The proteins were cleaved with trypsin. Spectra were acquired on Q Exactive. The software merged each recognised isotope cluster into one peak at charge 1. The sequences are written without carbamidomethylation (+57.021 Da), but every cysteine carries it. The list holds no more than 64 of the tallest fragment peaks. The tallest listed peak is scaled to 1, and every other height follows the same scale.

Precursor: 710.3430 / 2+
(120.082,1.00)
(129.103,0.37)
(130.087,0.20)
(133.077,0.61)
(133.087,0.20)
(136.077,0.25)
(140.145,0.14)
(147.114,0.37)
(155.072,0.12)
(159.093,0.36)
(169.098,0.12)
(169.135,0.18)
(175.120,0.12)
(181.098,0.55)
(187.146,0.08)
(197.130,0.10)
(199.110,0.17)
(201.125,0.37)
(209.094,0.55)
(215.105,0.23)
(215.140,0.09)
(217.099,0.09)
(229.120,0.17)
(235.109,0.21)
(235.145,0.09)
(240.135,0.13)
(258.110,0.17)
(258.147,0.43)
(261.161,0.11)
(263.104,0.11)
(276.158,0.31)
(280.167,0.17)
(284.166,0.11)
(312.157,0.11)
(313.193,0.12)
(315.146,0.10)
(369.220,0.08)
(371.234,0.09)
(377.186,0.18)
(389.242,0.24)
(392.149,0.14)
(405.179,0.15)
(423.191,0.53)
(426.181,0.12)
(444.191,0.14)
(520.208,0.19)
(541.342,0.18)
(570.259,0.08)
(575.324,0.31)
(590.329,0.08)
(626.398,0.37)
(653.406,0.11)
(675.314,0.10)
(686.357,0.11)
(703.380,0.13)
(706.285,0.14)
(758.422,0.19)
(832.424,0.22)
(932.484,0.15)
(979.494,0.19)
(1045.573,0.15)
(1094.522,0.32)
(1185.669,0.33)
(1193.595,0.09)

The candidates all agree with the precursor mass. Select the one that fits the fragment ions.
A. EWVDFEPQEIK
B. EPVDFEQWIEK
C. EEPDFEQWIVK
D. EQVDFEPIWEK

(B)
b and y ions matched in the spectrum: 2 for A, 9 for B, 1 for C and 4 for D.

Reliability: firm
Annotation: 120.082: Imm-F, 129.103: y1-H2O, 130.087: y1-NH3, 147.114: y1, 159.093: Imm-W, 169.135: PV-CO internal, 197.130: PV internal, 199.110: a2, 209.094: b2-H2O, 215.105: VD internal, 235.109: DF-CO internal, 258.110: EQ internal, 258.147: y2-H2O, 263.104: DF internal, 276.158: y2, 312.157: PVD internal, 315.146: QW internal, 371.234: y3-H2O, 389.242: y3, 392.149: DFE internal, 405.179: FEQ internal, 423.191: b4-H2O, 426.181: EQW-H2O internal, 444.191: EQW internal, 520.208: DFEQ internal, 570.259: b5-H2O, 575.324: y4, 686.357: y5-NH3, 703.380: y5, 832.424: y6, 979.494: y7, 1094.522: y8, 1193.595: y9